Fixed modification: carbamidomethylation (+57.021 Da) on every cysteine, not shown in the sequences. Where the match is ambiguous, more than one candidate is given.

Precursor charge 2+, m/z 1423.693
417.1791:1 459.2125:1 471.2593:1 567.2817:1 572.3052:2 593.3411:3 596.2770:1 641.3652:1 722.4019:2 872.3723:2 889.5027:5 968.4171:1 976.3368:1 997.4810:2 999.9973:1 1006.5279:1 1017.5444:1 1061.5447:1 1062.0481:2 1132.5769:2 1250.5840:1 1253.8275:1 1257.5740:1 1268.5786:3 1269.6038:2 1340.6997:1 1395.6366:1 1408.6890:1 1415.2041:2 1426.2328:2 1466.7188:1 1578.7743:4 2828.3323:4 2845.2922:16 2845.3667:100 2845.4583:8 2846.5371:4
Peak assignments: 889.5027 (y_9), 1578.7743 (y_15), 593.3411 (y_5), 1268.5786 (b_12), 572.3052 (b_6), 997.4810 (b_9), 1132.5769 (y_11), 1017.5444 (y_10), 1250.5840 (b_12-H2O)
Best match: LATNTAYDFGDVPVSYDQPAGALYAAR
Assignment confidence: 0.90
Next best: -
Mods: none | Molecular formula: C128H188N32O42 | Calculated monoisotopic mass: 2845.3559 Da | Explained intensity: 12% | Order not shown by the fragments: L1-A6, Y7-F9, G10-V12, P13-Y16, P19-A22, L23-R27

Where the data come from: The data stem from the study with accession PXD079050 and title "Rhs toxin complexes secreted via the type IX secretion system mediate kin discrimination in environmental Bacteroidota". Species sampled: Chryseobacterium nematophagum. Sample conditions: material: culture supernatant (secreted proteins); genotype: wild type; time: overnight culture; extract: TCA precipitation. The peptides result from digestion with trypsin. Mass spectrometer used: timsTOF HT.